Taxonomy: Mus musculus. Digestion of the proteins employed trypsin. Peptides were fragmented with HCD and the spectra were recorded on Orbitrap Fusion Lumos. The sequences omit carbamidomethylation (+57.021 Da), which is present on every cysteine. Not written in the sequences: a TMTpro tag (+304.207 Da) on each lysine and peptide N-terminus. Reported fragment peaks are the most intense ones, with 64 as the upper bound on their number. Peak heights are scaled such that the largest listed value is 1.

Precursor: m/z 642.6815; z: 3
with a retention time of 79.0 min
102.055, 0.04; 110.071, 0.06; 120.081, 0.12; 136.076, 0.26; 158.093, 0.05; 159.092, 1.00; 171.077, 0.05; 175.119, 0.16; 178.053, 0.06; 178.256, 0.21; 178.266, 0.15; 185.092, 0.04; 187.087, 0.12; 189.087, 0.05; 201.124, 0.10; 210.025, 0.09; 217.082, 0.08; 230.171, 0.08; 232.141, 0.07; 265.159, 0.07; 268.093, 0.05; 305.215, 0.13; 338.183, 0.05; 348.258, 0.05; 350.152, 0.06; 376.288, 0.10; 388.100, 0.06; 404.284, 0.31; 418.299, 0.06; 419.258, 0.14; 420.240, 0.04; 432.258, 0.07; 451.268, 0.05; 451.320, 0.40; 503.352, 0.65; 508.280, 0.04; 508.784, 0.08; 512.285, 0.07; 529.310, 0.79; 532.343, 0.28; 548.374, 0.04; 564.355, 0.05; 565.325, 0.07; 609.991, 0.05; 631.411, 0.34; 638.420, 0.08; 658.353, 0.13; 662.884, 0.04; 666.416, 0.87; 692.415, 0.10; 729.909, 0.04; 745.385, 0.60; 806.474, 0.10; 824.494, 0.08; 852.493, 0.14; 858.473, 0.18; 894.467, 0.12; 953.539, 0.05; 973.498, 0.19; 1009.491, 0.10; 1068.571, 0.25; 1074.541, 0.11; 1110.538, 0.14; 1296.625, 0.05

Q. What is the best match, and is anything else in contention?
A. VVYWTDISEPSIGR
Conf.: almost certain

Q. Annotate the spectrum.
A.
102.055  imm(E)
136.076  imm(Y)
158.093  y1-17
159.092  imm(W)
175.119  y1
185.092  int. PS
189.087  int. TD-28
201.124  int. IS
217.082  int. TD
232.141  y2
265.159  y5(2+)
305.215  intact tag
350.152  int. YW
376.288  a1
404.284  b1
432.258  y4
503.352  b2
512.285  y5-17
529.310  y5
638.420  a3
658.353  y6
666.416  b3
745.385  y7
852.493  b4
858.473  y8
953.539  b5
973.498  y9
1068.571  b6
1074.541  y10
Likely co-fragmented peptide: NLVWTDSDQLLYR, 3+, precursor 643.01. Ions: y2 338.183, y3 451.268, b2 532.343, y4 564.355, b3 631.411, y5 692.415, y7 894.467, y8 1009.491, y9 1110.538, y10 1296.625